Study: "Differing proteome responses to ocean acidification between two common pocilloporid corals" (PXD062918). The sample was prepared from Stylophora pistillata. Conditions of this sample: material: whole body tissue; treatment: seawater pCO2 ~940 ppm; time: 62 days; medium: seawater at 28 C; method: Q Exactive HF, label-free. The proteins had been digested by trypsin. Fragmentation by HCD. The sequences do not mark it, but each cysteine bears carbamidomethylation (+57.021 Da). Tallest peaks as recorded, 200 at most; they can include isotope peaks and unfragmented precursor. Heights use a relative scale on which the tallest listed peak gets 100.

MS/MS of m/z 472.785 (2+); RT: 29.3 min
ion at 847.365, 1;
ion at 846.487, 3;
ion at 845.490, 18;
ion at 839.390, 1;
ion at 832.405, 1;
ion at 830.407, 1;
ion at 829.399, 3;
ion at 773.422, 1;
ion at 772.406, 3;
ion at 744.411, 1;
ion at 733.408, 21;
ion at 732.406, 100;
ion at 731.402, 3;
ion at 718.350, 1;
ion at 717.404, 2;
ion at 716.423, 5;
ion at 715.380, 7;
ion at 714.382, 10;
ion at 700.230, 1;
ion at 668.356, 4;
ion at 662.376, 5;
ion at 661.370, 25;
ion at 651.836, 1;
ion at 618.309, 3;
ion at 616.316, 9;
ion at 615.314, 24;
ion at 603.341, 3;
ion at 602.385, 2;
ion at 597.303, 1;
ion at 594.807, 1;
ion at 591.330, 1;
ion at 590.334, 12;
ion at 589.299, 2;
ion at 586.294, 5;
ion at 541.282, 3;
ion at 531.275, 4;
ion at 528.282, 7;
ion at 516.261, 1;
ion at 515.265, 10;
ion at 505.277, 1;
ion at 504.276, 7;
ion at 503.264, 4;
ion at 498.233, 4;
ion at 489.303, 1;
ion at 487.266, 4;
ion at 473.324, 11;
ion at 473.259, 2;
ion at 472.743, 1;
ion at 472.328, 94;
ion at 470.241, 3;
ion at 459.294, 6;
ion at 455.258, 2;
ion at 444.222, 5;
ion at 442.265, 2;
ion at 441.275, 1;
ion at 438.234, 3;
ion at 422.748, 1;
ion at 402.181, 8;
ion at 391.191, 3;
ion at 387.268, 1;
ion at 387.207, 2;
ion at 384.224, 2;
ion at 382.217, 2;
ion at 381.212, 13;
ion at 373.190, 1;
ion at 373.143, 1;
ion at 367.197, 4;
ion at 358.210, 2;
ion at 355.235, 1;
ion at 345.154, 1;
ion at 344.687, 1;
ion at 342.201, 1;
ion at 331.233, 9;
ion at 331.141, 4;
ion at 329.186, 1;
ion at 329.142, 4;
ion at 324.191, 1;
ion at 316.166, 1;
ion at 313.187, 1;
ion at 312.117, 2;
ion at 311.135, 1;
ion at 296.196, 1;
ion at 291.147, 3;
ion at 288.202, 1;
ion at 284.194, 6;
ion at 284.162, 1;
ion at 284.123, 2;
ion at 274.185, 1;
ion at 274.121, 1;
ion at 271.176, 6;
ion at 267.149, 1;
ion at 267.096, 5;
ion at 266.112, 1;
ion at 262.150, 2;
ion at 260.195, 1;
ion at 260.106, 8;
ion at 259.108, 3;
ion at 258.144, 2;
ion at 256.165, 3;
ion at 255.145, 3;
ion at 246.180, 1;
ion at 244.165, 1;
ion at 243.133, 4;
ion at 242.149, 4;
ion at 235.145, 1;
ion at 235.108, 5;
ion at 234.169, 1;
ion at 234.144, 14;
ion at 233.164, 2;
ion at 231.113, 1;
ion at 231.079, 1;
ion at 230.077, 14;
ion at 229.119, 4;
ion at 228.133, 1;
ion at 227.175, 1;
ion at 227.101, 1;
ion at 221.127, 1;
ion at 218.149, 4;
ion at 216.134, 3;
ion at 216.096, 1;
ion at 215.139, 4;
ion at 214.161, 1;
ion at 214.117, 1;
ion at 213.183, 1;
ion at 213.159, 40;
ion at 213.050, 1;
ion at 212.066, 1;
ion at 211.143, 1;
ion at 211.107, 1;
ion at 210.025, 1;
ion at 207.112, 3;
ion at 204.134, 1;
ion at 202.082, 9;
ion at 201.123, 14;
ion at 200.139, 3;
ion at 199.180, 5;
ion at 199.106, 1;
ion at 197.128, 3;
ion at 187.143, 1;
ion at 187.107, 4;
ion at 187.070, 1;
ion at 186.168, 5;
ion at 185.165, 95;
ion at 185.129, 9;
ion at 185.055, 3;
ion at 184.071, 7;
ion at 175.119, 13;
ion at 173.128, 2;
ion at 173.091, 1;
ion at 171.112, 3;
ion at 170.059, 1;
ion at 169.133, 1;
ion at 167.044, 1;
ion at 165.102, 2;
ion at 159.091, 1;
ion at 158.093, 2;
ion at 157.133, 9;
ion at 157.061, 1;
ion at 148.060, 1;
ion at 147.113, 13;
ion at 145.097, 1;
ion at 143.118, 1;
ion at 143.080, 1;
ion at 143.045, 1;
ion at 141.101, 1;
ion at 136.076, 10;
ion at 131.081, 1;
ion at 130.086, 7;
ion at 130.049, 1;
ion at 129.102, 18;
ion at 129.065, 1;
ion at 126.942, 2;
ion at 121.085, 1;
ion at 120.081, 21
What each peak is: 147.113 = y(1) | 218.149 = y(2) | 331.233 = y(3) | 459.294 = y(4) | 590.334 = y(5) | 661.370 = y(6) | 732.406 = y(7) | 845.490 = y(8) | 213.159 = b(2) | 284.194 = b(3) | 355.235 = b(4) | 129.102 = y(1)-H2O | 130.086 = y(1)-NH3 | 200.139 = y(2)-H2O | 201.123 = y(2)-NH3 | 442.265 = y(4)-NH3 | 597.303 = b(6)-NH3 | 185.165 = a(2) | 143.080 = int AA | 157.133 = int LA-CO | 185.129 = int LA | 242.149 = int QL | 256.165 = int LAA | 260.106 = int MQ | 274.121 = int AAM | 313.187 = int QLA | 331.141 = int AMQ | 373.190 = int MQL | 387.207 = int LAAM | 402.181 = int AAMQ | 186.168 = a(2) isotope | 214.161 = b(2) isotope | 662.376 = y(6) isotope | 733.408 = y(7) isotope | 846.487 = y(8) isotope
Proposed sequence: VLAAMQLAK, 0.99
Modifications: none
Elemental formula: C42H77N11O11S
Bond coverage: 8 of 8
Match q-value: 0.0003
Protein's organism: Stylophora pistillata
Neutral mass: 943.555 Da
Another precursor seems to contribute: NDVSFFSK (2+, m/z 472.23): 230.077 = b(2) | 234.144 = y(2) | 381.212 = y(3) | 528.282 = y(4) | 615.314 = y(5) | 714.382 = y(6)